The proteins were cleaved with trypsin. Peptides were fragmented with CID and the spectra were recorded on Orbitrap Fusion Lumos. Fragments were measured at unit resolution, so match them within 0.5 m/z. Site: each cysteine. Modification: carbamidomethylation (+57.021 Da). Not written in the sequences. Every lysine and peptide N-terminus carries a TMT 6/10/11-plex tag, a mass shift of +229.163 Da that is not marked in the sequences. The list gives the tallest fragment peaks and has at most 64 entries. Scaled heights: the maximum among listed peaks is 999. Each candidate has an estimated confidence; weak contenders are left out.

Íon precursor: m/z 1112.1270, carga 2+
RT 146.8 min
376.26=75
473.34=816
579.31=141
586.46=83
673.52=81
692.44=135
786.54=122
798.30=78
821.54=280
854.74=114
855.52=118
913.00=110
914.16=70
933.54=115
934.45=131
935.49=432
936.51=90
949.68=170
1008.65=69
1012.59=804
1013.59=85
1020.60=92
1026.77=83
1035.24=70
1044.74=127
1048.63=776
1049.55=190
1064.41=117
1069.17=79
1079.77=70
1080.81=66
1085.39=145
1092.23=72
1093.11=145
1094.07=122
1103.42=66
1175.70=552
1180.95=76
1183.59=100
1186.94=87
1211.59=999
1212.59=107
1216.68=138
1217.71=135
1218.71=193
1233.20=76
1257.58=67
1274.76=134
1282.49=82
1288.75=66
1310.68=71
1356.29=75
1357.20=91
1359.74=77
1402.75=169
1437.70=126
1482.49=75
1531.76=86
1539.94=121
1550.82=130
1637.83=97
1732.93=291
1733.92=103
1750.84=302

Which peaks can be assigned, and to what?
376.26 y1+ | 473.34 y2+ | 586.46 y3+ | 673.52 y4+ | 786.54 y5+ | 1012.59 y7+ | 1175.70 y8+ | 1288.75 y9+ | 1402.75 y10+ | 1531.76 y11+ | 579.31 b2+ | 692.44 b3+ | 821.54 b4+ | 935.49 b5+ | 1048.63 b6+ | 1211.59 b7+ | 1437.70 b9+ | 1550.82 b10+ | 1637.83 b11+ | 1750.84 b12+ | 1732.93 b12-H2O+ | 1020.60 a6+ | 936.51 b5+ 13C | 1013.59 y7+ 13C | 1049.55 b6+ 13C | 1212.59 b7+ 13C

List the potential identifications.
WYLENIYPELSIPK
Confidence: 0.99

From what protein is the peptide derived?
Polypeptide N-acetylgalactosaminyltransferase 14 (GALNT14, Q96FL9), residues 402 to 415.

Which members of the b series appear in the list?
b2, b3, b4, b5, b6, b7, b9, b10, b11 and b12.

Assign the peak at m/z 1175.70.
The annotation at m/z 1175.70 is y8+, which stands for the last 8 residues (YPELSIPK), charge 1+.